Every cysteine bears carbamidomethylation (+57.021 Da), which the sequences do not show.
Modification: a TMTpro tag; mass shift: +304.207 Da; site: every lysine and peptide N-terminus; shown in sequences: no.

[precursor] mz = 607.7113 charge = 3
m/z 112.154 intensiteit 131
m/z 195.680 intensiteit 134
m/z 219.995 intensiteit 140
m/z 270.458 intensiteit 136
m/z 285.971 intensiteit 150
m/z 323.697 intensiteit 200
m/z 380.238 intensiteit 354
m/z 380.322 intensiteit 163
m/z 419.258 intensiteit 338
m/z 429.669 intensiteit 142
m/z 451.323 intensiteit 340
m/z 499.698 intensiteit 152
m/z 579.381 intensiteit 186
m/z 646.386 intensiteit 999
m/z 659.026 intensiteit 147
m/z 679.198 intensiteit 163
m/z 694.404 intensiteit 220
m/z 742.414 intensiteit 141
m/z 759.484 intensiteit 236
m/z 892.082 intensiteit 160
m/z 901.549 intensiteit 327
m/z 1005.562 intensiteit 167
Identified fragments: 451.323 [y1 +K] | 579.381 [y2 +Q] | 694.404 [y3 +D] | 419.258 [b1 +N] | 646.386 [b3 +VQ] | 901.549 [b6 +IAA]
Proposed sequence: NVQIAAILDQK
P(correct): 0.99
PTMs: only the fixed ones
Formula: C69[13C]14H143N17[15N]4O23
Explained intensity: 47%
Measured neutral mass: 1820.112 Da

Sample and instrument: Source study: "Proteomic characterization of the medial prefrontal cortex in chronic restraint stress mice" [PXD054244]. The biological material was derived from Mus musculus. Sample details: material: medial prefrontal cortex. The enzyme used for digestion was trypsin. The measurements were made on Orbitrap Fusion Lumos.